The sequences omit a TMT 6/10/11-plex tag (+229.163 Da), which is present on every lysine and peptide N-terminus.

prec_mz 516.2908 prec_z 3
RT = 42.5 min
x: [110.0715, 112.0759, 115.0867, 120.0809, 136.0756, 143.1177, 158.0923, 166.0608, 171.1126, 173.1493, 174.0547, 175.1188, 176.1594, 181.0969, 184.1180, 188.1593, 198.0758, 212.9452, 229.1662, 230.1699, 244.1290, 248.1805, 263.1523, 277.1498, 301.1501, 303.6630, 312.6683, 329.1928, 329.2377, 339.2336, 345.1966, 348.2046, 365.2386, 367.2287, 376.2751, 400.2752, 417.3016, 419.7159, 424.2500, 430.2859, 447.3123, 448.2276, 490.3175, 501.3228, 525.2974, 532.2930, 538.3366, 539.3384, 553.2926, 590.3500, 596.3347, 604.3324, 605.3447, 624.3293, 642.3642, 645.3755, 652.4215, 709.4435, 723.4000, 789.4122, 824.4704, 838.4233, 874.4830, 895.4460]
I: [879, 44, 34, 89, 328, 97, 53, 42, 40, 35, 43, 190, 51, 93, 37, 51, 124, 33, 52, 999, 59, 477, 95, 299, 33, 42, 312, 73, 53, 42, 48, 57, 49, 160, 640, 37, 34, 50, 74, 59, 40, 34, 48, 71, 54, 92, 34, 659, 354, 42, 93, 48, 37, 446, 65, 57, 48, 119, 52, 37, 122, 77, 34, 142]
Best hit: HGEAVDGLYK 0.99
Theoretical neutral mass: 1545.8557 Da
Error: -3.3 ppm
Intensity explained: 70%
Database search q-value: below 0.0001
From protein: Dihydroorotate dehydrogenase (quinone), mitochondrial (DHODH, A0A3Q2GS04)
Protein's organism: Equus caballus
Neutral mass: 1545.851 Da
Annotated peaks: 110.0715 = imm. H | 136.0756 = imm. Y | 143.1177 = internal AV-28 | 171.1126 = internal AV | 184.1180 = b1^2 | 230.1699 = tag ion | 277.1498 = b3^2 | 303.6630 = b4-18^2 | 312.6683 = b4^2 | 339.2336 = a1 | 367.2287 = b1 | 376.2751 = y1 | 419.7159 = b6^2 | 424.2500 = b2 | 448.2276 = b7^2 | 525.2974 = a3 | 539.3384 = y2 | 553.2926 = b3 | 596.3347 = a4 | 624.3293 = b4 | 652.4215 = y3 | 709.4435 = y4 | 723.4000 = b5 | 824.4704 = y5 | 838.4233 = b6 | 895.4460 = b7

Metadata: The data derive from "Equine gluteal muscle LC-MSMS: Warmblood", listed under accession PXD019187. The sample under study is from Equus caballus. The study asks which molecular changes drive myofibrillar myopathy (MFM) in Warmblood horses. Gluteus medius biopsies from 5 MFM and 4 control Warmblood horses were profiled by TMT10 quantitative proteomics alongside a separate mRNA-seq dataset. Recorded for this sample: strain: Warmblood; material: gluteus medius muscle; mixed groups: myofibrillar myopathy and control horses in one TMT10 set; extract: RIPA buffer protein extract, tryptic peptides. The sample was digested using trypsin. Instrument: Q Exactive HF.